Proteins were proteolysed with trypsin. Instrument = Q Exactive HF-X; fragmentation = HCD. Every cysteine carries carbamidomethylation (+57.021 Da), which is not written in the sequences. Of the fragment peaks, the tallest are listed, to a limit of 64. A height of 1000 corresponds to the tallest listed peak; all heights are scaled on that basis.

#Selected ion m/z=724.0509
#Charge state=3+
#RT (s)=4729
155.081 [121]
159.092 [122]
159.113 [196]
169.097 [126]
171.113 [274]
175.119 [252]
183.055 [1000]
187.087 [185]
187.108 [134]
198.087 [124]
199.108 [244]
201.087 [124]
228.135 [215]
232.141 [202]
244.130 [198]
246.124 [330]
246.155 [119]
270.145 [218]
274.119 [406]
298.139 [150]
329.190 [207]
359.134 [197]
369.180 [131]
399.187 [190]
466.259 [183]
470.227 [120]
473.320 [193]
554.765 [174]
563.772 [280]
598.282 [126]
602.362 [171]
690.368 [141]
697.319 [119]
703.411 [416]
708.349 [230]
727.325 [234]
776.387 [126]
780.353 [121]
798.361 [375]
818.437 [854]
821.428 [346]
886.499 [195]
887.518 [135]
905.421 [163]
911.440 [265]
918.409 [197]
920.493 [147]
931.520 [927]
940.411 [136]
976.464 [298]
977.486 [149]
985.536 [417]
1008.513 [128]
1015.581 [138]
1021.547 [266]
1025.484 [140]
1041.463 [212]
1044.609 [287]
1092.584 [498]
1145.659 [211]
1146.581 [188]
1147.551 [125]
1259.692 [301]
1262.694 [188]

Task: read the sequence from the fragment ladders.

The precursor has m/z 724.0509 and charge 3+, which gives a neutral mass of 2169.131 Da.

Start at 19.018 (water plus a proton) and follow the y series from the C-terminus:
y1 175.119: +156.101 = R
y2 232.141: +57.022 = G
y4 473.320: +241.179 = a gap that may be K + L/I (this step gives no order)
y5 602.362: +129.042 = E
y6 703.411: +101.049 = T
y7 818.437: +115.026 = D
y8 931.520: +113.083 = L/I
y9 1044.609: +113.089 = L/I
y10 1145.659: +101.050 = T
y11 1259.692: +114.033 = N
Gap from the last y ion to MH+: 910.45 = a gap that this step does not resolve

Reading from the N-terminal end, the b series starts at a proton (1.007):
b2 199.108: +198.101 = a gap that may be P + T (this step gives no order)
b3 270.145: +71.037 = A
b4 399.187: +129.042 = E
b5 470.227: +71.040 = A
b6 598.282: +128.055 = Q
b7 727.325: +129.043 = E
b8 798.361: +71.036 = A
b9 911.440: +113.079 = L/I
b10 1025.484: +114.044 = N

What the steps support is {198.101}AEAQEALNTLLDTE{241.179}GR; they leave the rest open. Mass does not tell L from I, so L stands for either.

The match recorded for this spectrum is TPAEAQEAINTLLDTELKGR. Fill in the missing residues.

TP weighs 198.100, for the gap of 198.101.
LK weighs 241.179, for the gap of 241.179.
Peptide mass: 2169.128 Da (calculated).

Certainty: 0.98
Labelled peaks: internal PA at 169.097 | a2 at 171.113 | y1 at 175.119 | b2 at 199.108 | internal AE at 201.087 | internal IN at 228.135 | y2 at 232.141 | b3 at 270.145 | internal PAE at 298.139 | b4 at 399.187 | y8^2 at 466.259 | b5 at 470.227 | y4 at 473.320 | b6 at 598.282 | y5 at 602.362 | y19^3 at 690.368 | y6 at 703.411 | b7 at 727.325 | b8-18 at 780.353 | b8 at 798.361 | y7 at 818.437 | b9 at 911.440 | y8 at 931.520 | b10 at 1025.484 | y9 at 1044.609 | y10 at 1145.659 | y11 at 1259.692